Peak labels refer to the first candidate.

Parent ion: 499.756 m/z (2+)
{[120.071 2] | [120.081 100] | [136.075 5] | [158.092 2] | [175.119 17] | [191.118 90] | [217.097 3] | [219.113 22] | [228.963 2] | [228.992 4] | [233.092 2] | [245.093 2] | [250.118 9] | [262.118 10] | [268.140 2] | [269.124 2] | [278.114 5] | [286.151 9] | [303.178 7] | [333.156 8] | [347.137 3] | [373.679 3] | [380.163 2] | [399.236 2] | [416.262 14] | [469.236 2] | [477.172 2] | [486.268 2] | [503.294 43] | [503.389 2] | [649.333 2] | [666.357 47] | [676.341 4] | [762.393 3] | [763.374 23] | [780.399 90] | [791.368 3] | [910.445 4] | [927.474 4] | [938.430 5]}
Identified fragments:
175.119 → y(1) +R
303.178 → y(2) +Q
416.262 → y(3) +L
503.294 → y(4) +S
666.357 → y(5) +Y
780.399 → y(6) +N
927.474 → y(7) +F
219.113 → b(2) +AF
333.156 → b(3) +N
158.092 → y(1)-NH3
286.151 → y(2)-NH3
399.236 → y(3)-NH3
486.268 → y(4)-NH3
649.333 → y(5)-NH3
762.393 → y(6)-H2O
763.374 → y(6)-NH3
910.445 → y(7)-NH3
191.118 → a(2)
250.118 → int. NY-CO
262.118 → int. FN
278.114 → int. NY
120.081 → imm(F)
136.075 → imm(Y)
Call: AFNYSLQR
Assignment confidence: secure, 99%
Matched intensity: 93% | Backbone bonds with an ion: 7 of 7 | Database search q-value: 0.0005 | Precursor neutral mass: 997.497 Da

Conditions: Sample details: organism: Metallosphaera javensis and Candidatus Micrarchaeota ARM-1; material: whole cells; treatment: co-culture with symbiont ARM-1. Protein cleavage by trypsin. Fragmentation by HCD; spectra measured on Orbitrap Exploris 480.